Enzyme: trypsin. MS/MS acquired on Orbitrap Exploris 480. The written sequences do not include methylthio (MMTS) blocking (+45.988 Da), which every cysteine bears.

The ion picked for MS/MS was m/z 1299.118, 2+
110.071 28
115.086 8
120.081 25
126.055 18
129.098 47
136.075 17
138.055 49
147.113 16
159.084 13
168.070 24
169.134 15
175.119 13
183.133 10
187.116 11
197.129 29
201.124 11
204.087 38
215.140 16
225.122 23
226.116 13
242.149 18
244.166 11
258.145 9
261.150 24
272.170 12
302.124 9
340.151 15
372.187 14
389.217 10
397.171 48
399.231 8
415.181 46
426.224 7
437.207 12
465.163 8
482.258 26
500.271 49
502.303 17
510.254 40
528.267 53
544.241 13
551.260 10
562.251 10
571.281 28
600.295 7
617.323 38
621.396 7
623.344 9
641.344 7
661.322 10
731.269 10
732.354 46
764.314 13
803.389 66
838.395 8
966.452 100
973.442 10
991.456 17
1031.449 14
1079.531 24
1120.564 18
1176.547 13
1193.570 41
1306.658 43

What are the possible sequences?
ELDGLITDTM(+15.99)GELNIYADDLQNK
Posterior probability: 0.99
Other possibilities: none

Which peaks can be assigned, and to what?
Y immonium	136.075
y1+	147.113
a2+	215.140
b2-H2O+	225.122
int LQ	242.149
b3-H2O+	340.151
y3-NH3+	372.187
y3+	389.217
b4-H2O+	397.171
b4+	415.181
int TDTM(+15.99)	465.163
a5+	500.271
y4+	502.303
b5-H2O+	510.254
b5+	528.267
y5-NH3+	600.295
y5+	617.323
b6-H2O+	623.344
b6+	641.344
y6+	732.354
y7+	803.389
y8+	966.452
y9+	1079.531
y10-NH3+	1176.547
y10+	1193.570
y11+	1306.658